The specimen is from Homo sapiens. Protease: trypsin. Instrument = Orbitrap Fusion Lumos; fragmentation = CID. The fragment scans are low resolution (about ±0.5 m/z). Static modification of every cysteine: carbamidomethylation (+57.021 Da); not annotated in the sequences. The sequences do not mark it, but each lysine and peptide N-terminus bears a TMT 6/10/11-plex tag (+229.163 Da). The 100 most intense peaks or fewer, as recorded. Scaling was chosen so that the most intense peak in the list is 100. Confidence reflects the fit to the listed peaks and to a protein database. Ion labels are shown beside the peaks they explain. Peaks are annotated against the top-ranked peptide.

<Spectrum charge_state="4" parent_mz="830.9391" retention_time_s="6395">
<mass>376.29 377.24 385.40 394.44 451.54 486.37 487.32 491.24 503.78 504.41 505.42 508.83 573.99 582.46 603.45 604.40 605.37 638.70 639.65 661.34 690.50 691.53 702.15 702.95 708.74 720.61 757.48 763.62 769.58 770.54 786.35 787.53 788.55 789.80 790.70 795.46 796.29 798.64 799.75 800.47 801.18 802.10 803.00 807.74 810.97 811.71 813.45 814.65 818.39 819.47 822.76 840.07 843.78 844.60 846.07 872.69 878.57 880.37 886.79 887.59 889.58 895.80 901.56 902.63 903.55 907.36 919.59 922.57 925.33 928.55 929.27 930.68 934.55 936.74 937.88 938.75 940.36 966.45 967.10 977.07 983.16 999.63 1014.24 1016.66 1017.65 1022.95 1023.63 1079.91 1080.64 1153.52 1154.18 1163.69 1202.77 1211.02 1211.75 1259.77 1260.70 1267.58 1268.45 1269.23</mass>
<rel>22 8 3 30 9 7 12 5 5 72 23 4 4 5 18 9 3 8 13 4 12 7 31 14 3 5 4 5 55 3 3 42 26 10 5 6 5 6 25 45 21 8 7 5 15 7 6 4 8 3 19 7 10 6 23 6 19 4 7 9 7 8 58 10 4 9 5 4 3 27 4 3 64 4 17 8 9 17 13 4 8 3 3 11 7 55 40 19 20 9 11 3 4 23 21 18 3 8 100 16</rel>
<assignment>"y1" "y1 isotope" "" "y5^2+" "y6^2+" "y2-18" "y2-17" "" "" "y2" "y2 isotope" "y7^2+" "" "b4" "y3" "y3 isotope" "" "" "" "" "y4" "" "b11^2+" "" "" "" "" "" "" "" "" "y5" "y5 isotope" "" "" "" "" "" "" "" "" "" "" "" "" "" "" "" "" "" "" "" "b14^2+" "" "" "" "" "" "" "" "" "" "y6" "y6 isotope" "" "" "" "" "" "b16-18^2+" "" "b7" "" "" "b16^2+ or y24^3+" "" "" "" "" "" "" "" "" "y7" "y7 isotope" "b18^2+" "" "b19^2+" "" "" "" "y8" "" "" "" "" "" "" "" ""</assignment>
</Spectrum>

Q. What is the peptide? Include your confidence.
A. {"LAPASNM(+15.99)TSQRPVSSTGINFDNPSVQK": 0.99}

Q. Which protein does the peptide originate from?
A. Nuclear receptor coactivator 5 (NCOA5, Q9HCD5), residues 516 to 542.

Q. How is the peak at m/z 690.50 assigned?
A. The ion y4 gives the peak at m/z 690.50; it corresponds to the last 4 residues (SVQK), charge 1+.